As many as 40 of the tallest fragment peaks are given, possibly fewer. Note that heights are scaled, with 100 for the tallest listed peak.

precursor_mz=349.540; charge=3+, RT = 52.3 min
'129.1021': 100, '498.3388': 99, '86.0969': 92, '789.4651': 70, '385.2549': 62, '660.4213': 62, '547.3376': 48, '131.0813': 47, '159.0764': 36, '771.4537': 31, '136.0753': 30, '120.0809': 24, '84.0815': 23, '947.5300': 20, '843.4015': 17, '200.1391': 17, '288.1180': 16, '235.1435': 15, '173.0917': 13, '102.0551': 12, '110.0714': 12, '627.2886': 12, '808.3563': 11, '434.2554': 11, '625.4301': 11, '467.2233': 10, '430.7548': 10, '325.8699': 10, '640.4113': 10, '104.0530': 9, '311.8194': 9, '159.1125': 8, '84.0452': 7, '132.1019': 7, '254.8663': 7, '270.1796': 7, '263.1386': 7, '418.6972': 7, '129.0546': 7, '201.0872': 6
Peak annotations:
263.1386 y2
547.3376 y4
660.4213 y5
789.4651 y6
159.0764 b2
771.4537 y6-H2O
131.0813 a2
84.0452 imm(E-H2O)
84.0815 imm(K-NH3)
86.0969 imm(L/I)
102.0551 imm(E)
104.0530 imm(M)
Candidates, best first:
* TGVEIKRIM [moderate, 75%]
* VSAEIIRKM [very low, 15%]
Different peptides fit this precursor.

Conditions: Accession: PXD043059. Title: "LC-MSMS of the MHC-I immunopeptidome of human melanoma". Sample source (organism): Homo sapiens. Was there a digestion step? No, the peptides were measured without protease treatment. Spectra from orbitrap.